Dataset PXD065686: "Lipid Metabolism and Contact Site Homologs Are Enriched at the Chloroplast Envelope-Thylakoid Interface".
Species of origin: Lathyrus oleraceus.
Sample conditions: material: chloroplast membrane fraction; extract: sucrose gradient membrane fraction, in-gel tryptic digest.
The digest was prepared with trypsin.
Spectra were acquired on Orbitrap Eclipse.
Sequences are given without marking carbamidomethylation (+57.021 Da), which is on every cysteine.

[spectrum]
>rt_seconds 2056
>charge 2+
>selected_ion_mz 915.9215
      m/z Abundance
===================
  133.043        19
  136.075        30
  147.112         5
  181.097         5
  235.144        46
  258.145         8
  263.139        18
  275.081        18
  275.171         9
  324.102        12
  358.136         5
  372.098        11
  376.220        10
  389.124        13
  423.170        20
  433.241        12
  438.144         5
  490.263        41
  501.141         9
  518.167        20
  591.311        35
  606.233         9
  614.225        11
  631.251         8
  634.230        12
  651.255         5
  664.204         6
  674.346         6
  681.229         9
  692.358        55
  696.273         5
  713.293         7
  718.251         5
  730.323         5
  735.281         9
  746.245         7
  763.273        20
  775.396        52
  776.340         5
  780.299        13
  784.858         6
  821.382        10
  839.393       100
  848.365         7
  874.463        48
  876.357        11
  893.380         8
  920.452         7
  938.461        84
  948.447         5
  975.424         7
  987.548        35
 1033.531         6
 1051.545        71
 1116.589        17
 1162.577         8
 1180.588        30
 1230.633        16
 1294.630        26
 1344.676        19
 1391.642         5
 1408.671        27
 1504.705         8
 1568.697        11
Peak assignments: [(147.112, "y_1 +K"), (275.171, "y_2 +Q"), (376.220, "y_3 +T"), (433.241, "y_4 +G"), (490.263, "y_5 +G"), (591.311, "y_6 +T"), (692.358, "y_7 +T"), (839.393, "y_8 +M(ox)"), (938.461, "y_9 +V"), (1051.545, "y_10 +L"), (1180.588, "y_11 +E"), (1294.630, "y_12 +N"), (1408.671, "y_13 +N"), (1568.697, "y_14 +C"), (784.858, "y_14++"), (263.139, "b_2 +VY"), (423.170, "b_3 +C"), (651.255, "b_5 +NN"), (780.299, "b_6 +E"), (893.380, "b_7 +L"), (258.145, "y_2-NH3"), (674.346, "y_7-H2O"), (775.396, "y_8-CH4SO"), (821.382, "y_8-H2O"), (874.463, "y_9-CH4SO"), (920.452, "y_9-H2O"), (987.548, "y_10-CH4SO"), (1033.531, "y_10-H2O"), (1116.589, "y_11-CH4SO"), (1162.577, "y_11-H2O"), (1230.633, "y_12-CH4SO"), (1344.676, "y_13-CH4SO"), (1391.642, "y_13-NH3"), (1504.705, "y_14-CH4SO"), (776.340, "y_14-NH3++"), (634.230, "b_5-NH3"), (763.273, "b_6-NH3"), (876.357, "b_7-NH3"), (975.424, "b_8-NH3"), (235.144, "a_2"), (275.081, "internal CN"), (324.102, "internal YC"), (358.136, "internal NNE"), (389.124, "internal CNN"), (438.144, "internal YCN"), (518.167, "internal CNNE"), (133.043, "immonium C(cam)"), (136.075, "immonium Y")]
Shortlist:
  VYCNNELVM(ox)TTGGTQK [99%]
Mods: oxidation on M9
Formula: C75H123N21O28S2
Calculated mass: 1829.8288 Da
Explained intensity: 90%
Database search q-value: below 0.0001
Precursor neutral mass: 1829.828 Da
Residues whose order the peaks leave open: V1-Y2